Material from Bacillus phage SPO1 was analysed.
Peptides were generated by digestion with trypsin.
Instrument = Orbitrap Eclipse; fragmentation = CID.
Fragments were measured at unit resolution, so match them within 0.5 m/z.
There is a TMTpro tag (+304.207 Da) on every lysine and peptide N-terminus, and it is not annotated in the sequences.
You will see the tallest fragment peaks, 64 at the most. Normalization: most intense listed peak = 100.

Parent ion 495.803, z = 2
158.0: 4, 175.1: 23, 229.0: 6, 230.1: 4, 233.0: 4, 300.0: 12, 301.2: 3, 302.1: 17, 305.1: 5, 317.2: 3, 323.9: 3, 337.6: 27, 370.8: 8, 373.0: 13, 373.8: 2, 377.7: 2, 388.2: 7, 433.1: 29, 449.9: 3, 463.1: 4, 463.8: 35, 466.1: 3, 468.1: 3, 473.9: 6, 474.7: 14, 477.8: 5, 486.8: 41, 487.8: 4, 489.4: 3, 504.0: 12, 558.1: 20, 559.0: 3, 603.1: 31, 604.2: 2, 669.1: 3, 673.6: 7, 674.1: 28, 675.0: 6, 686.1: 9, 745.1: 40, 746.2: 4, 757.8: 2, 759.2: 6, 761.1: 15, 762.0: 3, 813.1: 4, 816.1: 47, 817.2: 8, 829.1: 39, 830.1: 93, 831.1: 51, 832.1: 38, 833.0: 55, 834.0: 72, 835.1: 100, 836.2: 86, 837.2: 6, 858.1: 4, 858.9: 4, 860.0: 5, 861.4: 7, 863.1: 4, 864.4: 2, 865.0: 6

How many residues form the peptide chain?
The peptide is 7 residues long.

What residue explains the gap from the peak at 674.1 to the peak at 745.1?
The spacing comes out at 71.0. That corresponds to alanine (A), residue mass 71.0.

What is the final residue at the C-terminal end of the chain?
Arginine, written R.

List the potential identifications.
QAVAAAR
Estimated confidence: secure, 98%
Runners-up: none found

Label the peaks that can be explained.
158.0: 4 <?>, 175.1: 23 <y1>, 229.0: 6 <?>, 230.1: 4 <?>, 233.0: 4 <?>, 300.0: 12 <?>, 301.2: 3 <?>, 302.1: 17 <?>, 305.1: 5 <?>, 317.2: 3 <?>, 323.9: 3 <?>, 337.6: 27 <?>, 370.8: 8 <?>, 373.0: 13 <?>, 373.8: 2 <?>, 377.7: 2 <?>, 388.2: 7 <?>, 433.1: 29 <b1>, 449.9: 3 <?>, 463.1: 4 <?>, 463.8: 35 <?>, 466.1: 3 <?>, 468.1: 3 <?>, 473.9: 6 <?>, 474.7: 14 <?>, 477.8: 5 <?>, 486.8: 41 <precursor-H2O++>, 487.8: 4 <?>, 489.4: 3 <?>, 504.0: 12 <b2>, 558.1: 20 <y6>, 559.0: 3 <y6 isotope>, 603.1: 31 <b3>, 604.2: 2 <b3 isotope>, 669.1: 3 <?>, 673.6: 7 <?>, 674.1: 28 <b4>, 675.0: 6 <b4 isotope>, 686.1: 9 <?>, 745.1: 40 <b5>, 746.2: 4 <b5 isotope>, 757.8: 2 <?>, 759.2: 6 <?>, 761.1: 15 <?>, 762.0: 3 <?>, 813.1: 4 <?>, 816.1: 47 <?>, 817.2: 8 <?>, 829.1: 39 <?>, 830.1: 93 <?>, 831.1: 51 <?>, 832.1: 38 <?>, 833.0: 55 <?>, 834.0: 72 <?>, 835.1: 100 <?>, 836.2: 86 <?>, 837.2: 6 <?>, 858.1: 4 <?>, 858.9: 4 <?>, 860.0: 5 <?>, 861.4: 7 <?>, 863.1: 4 <?>, 864.4: 2 <?>, 865.0: 6 <?>

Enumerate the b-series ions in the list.
b1, b2, b3, b4 and b5.

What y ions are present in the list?
y1 and y6.